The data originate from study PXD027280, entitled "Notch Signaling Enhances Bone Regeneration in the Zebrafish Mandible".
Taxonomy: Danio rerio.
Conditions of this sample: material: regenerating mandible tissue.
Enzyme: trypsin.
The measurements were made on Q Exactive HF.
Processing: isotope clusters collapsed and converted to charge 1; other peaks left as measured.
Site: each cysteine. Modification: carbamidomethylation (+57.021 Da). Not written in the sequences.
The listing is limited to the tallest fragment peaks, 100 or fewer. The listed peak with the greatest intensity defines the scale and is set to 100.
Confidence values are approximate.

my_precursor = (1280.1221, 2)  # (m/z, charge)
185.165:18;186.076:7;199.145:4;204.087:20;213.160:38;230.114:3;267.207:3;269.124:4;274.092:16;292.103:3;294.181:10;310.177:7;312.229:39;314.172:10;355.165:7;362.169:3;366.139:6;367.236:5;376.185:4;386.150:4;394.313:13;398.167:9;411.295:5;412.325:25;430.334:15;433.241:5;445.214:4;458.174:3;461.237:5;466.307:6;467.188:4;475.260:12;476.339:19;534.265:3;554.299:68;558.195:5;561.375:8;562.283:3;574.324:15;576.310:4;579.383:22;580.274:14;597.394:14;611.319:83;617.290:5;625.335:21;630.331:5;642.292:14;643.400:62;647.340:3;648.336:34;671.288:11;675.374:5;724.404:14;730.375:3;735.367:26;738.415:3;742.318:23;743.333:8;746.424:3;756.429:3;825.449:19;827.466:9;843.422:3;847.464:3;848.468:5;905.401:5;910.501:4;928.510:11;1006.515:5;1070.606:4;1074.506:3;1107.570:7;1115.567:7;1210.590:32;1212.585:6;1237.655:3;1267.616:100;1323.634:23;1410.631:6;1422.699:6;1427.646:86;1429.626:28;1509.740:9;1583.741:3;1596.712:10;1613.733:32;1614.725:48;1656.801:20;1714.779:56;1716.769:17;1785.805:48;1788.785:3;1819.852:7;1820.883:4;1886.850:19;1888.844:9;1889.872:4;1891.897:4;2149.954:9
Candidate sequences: {"LVVVDFTATWCGPCQTIGPYFK": "probable, 85%", "LVVVDFTATWCGPCQSIAPFYK": "unlikely, 15%"}
The evidence is split between these peptides.
PTMs: only the fixed ones | Theoretical neutral mass: 2558.2338 Da | Matched intensity: 53% | Backbone bonds with an ion: 15 of 21 | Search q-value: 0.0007 | From protein: Thioredoxin (txnb, Q6DGI6) | Measured neutral mass: 2558.230 Da | Residues whose order the peaks leave open: L1-V2, D5-F6, P13-Q15, P19-Y20, F21-K22
Matched peaks (first sequence): 1267.616 y11, 1427.646 y12, 611.319 y5, 554.299 y4, 1714.779 y14, 1614.725 y13 M+1, 1785.805 y15, 312.229 b3, 213.160 b2, 1210.590 y10, 1613.733 y13, 825.449 y7, 1886.850 y16, 185.165 a2, 1716.769 b15-18, 724.404 y6, 928.510 b9-18, 314.172 internal VVD, 294.181 y2, 1596.712 y13-17, 827.466 b8-18, 1410.631 y12-17, 411.295 b4, 461.237 internal VVDF, 199.145 internal VV, 386.150 internal PCQ, 756.429 b7-18, 230.114 internal QT, 362.169 internal VDF